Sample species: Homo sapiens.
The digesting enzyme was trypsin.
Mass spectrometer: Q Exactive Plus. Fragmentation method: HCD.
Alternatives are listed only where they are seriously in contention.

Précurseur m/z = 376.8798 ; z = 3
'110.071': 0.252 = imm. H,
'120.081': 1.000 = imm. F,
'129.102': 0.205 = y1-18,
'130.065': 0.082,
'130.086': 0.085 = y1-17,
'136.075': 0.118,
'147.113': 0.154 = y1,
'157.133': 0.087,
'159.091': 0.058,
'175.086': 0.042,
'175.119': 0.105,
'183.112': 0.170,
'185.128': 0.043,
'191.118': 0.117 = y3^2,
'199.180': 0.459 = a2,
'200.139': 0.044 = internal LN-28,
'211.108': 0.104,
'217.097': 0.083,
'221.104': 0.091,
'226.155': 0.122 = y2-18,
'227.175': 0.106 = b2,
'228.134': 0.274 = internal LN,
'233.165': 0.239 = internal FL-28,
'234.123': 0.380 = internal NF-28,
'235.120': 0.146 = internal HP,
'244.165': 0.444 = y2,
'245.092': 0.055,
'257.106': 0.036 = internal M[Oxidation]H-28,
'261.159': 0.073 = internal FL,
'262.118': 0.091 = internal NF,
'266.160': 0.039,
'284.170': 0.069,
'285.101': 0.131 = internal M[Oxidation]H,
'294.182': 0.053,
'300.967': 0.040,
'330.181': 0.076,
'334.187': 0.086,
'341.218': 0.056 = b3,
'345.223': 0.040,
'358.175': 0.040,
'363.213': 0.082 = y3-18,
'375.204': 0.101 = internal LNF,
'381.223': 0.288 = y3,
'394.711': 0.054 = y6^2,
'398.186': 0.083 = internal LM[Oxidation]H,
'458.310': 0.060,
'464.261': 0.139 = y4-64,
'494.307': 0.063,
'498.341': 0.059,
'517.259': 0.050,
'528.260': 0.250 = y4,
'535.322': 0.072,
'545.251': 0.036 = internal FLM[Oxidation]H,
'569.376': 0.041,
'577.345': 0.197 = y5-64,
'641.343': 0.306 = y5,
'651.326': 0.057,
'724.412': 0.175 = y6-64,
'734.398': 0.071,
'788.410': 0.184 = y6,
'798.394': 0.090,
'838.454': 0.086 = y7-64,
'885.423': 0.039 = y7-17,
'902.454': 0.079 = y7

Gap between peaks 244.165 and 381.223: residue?
The observed gap, 137.058, agrees with the residue mass of histidine (H), 137.059.

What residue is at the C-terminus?
Lysine (K).

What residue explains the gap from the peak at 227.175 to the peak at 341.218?
The peaks are 114.043 apart, matching asparagine (N) with residue mass 114.043.

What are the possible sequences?
ILNFLM[Oxidation]HPK (prob. 99%)

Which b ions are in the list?
b2 and b3.

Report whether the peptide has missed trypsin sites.
No site was missed.

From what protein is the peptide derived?
Protein DEK (DEK, P35659), residues 179 to 187.